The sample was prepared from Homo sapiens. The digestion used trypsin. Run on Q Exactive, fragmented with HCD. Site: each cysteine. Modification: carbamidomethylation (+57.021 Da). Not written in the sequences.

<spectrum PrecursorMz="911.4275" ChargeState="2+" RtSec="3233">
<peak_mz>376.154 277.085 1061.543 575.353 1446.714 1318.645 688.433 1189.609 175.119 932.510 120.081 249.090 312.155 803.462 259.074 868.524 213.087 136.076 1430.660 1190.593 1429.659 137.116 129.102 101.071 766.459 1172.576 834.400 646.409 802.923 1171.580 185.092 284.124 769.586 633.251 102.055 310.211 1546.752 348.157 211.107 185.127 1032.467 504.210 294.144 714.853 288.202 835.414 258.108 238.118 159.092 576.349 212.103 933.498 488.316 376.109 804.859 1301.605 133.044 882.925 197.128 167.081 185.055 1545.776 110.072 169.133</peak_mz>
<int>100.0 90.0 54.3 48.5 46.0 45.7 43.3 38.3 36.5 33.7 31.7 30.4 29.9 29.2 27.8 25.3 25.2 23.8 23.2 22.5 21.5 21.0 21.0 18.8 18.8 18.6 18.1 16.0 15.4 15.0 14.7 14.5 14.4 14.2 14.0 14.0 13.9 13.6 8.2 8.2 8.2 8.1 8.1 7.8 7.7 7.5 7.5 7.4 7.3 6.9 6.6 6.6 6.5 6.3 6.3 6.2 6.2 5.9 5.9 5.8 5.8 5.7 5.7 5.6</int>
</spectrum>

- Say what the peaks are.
  175.119 -> y_1 +R, 288.202 -> y_2 +I, 488.316 -> y_4 +SL, 575.353 -> y_5 +S, 688.433 -> y_6 +I, 803.462 -> y_7 +D, 932.510 -> y_8 +E, 1061.543 -> y_9 +E, 1189.609 -> y_10 +Q, 1318.645 -> y_11 +E, 1446.714 -> y_12 +Q, 1545.776 -> y_13 +V, 277.085 -> b_2 +M(ox)E, 376.154 -> b_3 +V, 504.210 -> b_4 +Q, 633.251 -> b_5 +E, 1171.580 -> y_10-H2O, 1172.576 -> y_10-NH3, 1301.605 -> y_11-NH3, 1429.659 -> y_12-NH3, 714.853 -> y_12-H2O²⁺, 213.087 -> b_2-CH4SO, 259.074 -> b_2-H2O, 312.155 -> b_3-CH4SO, 249.090 -> a_2, 348.157 -> a_3, 258.108 -> internal QE, 101.071 -> immonium Q, 102.055 -> immonium E, 1430.660 -> y_12-NH3 isotope

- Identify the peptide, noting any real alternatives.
  1. M(ox)EVQEQEEDISSLIR [very high, 99%]

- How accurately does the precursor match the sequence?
  Since the calculated m/z is 911.4304, the error works out to -3.2 ppm.

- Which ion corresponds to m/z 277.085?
  mz=277.085; ion=b_2; description=the first 2 residues (ME), charge 1+

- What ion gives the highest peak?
  m/z: 376.154 | Ion: b_3 | Description: the first 3 residues (MEV), charge 1+